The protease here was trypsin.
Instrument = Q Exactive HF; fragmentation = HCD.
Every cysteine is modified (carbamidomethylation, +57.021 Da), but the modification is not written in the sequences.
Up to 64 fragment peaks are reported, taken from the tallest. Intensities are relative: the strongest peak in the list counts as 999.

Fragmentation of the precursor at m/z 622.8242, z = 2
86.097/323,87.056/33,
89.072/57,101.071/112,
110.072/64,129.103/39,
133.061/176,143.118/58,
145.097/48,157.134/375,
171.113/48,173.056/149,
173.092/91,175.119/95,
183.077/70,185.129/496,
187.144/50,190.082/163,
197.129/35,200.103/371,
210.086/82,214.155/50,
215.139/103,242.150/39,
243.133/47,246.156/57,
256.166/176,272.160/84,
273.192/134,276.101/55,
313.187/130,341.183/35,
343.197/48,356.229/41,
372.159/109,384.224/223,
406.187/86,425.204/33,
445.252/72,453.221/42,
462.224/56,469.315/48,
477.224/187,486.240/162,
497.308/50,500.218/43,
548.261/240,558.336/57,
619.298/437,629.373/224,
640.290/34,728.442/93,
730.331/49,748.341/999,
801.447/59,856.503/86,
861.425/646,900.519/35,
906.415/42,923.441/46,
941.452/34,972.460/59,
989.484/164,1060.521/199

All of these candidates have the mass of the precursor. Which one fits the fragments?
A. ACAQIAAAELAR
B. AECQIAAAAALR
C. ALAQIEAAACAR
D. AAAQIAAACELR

Final answer: C, ALAQIEAAACAR. Matched b and y ions: 2 for A, 1 for B, 14 for C and 1 for D.

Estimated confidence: very strong, 99%
Interpreted peaks:
86.097 → imm. L/I
101.071 → imm. Q
157.134 → a2
175.119 → y1
185.129 → b2
200.103 → AQ internal
214.155 → QI-CO internal
215.139 → IE-CO internal
242.150 → QI internal
243.133 → IE internal
246.156 → y2
256.166 → b3
313.187 → LAQ internal
356.229 → a4
384.224 → b4
406.187 → y3
469.315 → a5
477.224 → y4
486.240 → y9-H2O^2+
497.308 → b5
548.261 → y5
619.298 → y6
730.331 → y7-H2O
748.341 → y7
861.425 → y8
972.460 → y9-NH3
989.484 → y9
1060.521 → y10